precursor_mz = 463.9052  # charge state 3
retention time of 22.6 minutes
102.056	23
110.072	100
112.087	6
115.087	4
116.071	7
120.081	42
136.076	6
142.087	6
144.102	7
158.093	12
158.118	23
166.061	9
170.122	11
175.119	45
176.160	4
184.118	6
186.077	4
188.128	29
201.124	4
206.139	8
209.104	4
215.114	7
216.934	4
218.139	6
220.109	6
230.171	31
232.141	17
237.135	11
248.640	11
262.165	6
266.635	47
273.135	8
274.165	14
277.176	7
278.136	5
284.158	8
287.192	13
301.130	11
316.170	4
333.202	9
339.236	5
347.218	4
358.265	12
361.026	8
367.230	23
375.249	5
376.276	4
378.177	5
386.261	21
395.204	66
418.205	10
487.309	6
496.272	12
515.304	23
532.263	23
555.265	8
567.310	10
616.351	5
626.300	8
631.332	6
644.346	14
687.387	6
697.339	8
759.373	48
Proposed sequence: (tmt)-GVEEDVHYGR
How sure: 99%
Chemical formula: C57[13C]4H93N16[15N]O20 | Explained intensity: 62% | Cleavages seen: 9 of 9 | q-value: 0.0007 | Source protein: Kinase (Itpkb, B2RXC2) | Organism: Mus musculus | Observed mass: 1388.694 Da | Order not fixed by the main ion series: none
Fragment assignments:
immonium H	110.072
y3	395.204
b5	759.373
y4^2	266.635
y1	175.119
tag ion	230.171
b3	515.304
y4	532.263
immonium E	102.056
b2	386.261
y2	232.141
b4	644.346
b1	287.192
y1-NH3	158.093
a2	358.265
HY internal	301.130
VH internal	237.135
HY-CO internal	273.135
y2-NH3	215.114
a3	487.309
y5	631.332
immonium Y	136.076
immonium R-NH3	112.087
a4	616.351
y3-NH3	378.177
y5^2	316.170

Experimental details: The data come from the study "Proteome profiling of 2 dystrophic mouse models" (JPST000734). The sample derives from Mus musculus. For digestion, trypsin was used. Acquisition details: instrument Q Exactive, fragmentation HCD.